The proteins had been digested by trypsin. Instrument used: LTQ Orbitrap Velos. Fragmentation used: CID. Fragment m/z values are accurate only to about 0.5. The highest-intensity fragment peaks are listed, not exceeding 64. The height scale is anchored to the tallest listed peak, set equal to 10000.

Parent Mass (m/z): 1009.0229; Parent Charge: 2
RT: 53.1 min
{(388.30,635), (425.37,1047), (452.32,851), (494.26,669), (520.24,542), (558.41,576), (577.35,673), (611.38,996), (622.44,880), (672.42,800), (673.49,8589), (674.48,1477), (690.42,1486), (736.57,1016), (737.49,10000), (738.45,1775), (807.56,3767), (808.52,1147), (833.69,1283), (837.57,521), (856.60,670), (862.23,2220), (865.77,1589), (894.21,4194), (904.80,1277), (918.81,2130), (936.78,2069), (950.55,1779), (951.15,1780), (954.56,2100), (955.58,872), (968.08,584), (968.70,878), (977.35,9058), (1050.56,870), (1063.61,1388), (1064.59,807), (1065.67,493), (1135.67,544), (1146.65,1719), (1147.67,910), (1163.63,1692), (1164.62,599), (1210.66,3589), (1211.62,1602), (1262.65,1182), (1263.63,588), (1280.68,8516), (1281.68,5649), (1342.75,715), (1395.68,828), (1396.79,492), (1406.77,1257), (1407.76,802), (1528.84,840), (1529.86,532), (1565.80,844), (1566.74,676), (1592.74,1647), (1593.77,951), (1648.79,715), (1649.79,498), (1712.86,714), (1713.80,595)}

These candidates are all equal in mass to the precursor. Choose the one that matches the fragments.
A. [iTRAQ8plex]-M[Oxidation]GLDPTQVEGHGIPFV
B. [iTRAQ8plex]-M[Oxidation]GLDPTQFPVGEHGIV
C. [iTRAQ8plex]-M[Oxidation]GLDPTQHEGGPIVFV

B fits best. Totals of matched b and y ions: 9 for A, 17 for B and 9 for C.

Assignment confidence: 99%
Peaks accounted for: 425.37 y4; 611.38 y6; 807.56 y8; 954.56 y9; 1280.68 y12; 1395.68 y13; 1565.80 y15; 452.32 b1; 622.44 b3; 737.49 b4; 1063.61 b7; 1210.66 b8; 1406.77 b10; 1592.74 b12; 865.77 b13^2; 894.21 b14^2; 950.55 b15^2; 1262.65 y12-H2O; 1712.86 b13-NH3; 738.45 b4 isotope; 808.52 y8 isotope; 955.58 y9 isotope; 1211.62 b8 isotope; 1281.68 y12 isotope; 1396.79 y13 isotope; 1407.76 b10 isotope; 1566.74 y15 isotope; 1593.77 b12 isotope; 1713.80 b13-NH3 isotope